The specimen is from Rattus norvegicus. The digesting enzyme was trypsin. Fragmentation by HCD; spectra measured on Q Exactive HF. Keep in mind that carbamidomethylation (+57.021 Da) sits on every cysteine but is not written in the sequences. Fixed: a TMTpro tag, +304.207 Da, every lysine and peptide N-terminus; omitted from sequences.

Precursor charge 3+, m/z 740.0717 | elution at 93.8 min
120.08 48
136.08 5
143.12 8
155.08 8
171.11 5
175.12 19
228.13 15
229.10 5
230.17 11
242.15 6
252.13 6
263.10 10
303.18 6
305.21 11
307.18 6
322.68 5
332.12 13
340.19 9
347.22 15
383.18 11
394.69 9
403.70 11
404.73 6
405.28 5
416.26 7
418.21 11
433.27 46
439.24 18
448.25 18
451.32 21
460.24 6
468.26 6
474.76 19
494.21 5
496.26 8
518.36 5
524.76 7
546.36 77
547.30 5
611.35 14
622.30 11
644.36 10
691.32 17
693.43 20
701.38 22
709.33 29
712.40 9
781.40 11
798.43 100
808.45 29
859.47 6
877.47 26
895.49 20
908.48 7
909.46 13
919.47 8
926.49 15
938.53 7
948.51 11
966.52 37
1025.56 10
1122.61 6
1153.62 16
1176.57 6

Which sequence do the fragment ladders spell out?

Given a precursor m/z of 740.0717 and a charge of 3+, the neutral mass equals 2217.193 Da.

The y ions, taken from the C-terminus, build up from water plus a proton (19.018):
y1 175.12: +156.10 = R
y2 303.18: +128.06 = Q
y3 416.26: +113.08 = L/I
y4 547.30: +131.04 = M
y5 644.36: +97.06 = P
y6 701.38: +57.02 = G
y7 798.43: +97.05 = P
y8 926.49: +128.06 = Q
y9 1025.56: +99.07 = V
y? 1153.62: +128.06 = a gap that may be Q, or A + G (this step gives no order)
Beyond the last y ion, up to the whole peptide (MH+): 1064.58 = unidentified residues

With a proton (1.007) as the starting point, the b ladder from the N-terminus reads:
b1 433.27: +432.26 = Q with the terminal +304.21
b2 546.36: +113.09 = L/I
b3 693.43: +147.07 = F
b4 808.45: +115.02 = D
b5 895.49: +87.04 = S
b6 966.52: +71.03 = A
b? 1122.61: +156.09 = a gap that may be R, or G + V (this step gives no order)

b 966.52 plus y 1153.62 differs from the neutral mass plus two protons by 99.07 = V
b 1122.61 plus y 1153.62 differs from the neutral mass plus two protons by 57.02 = G
b 1122.61 plus y 1025.56 differs from the neutral mass plus two protons by 71.04 = A

Spectrum assigned to QLFDSAVGAVQPGPMLQR (calc. 2217.190 Da). The steps do not tell L from I, so the letters chosen there are not shown by the ladders.

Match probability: 99%
Peak assignments:
m/z 120.08: imm F
m/z 143.12: int AV-CO
m/z 155.08: int PG
m/z 171.11: int AV
m/z 175.12: y1
m/z 228.13: int VQ
m/z 229.10: int PM
m/z 242.15: int LQ
m/z 252.13: int PGP
m/z 263.10: int FD
m/z 303.18: y2
m/z 305.21: cleaved tag
m/z 322.68: y5++
m/z 383.18: int PGPM
m/z 405.28: a1
m/z 416.26: y3
m/z 433.27: b1
m/z 496.26: int PGPML
m/z 518.36: a2
m/z 546.36: b2
m/z 547.30: y4
m/z 644.36: y5
m/z 693.43: b3
m/z 701.38: y6
m/z 781.40: y7-NH3
m/z 798.43: y7
m/z 808.45: b4
m/z 877.47: b5-H2O
m/z 895.49: b5
m/z 909.46: y8-NH3
m/z 926.49: y8
m/z 938.53: a6
m/z 948.51: b6-H2O
m/z 966.52: b6
m/z 1025.56: y9
m/z 1122.61: b8
m/z 1153.62: y11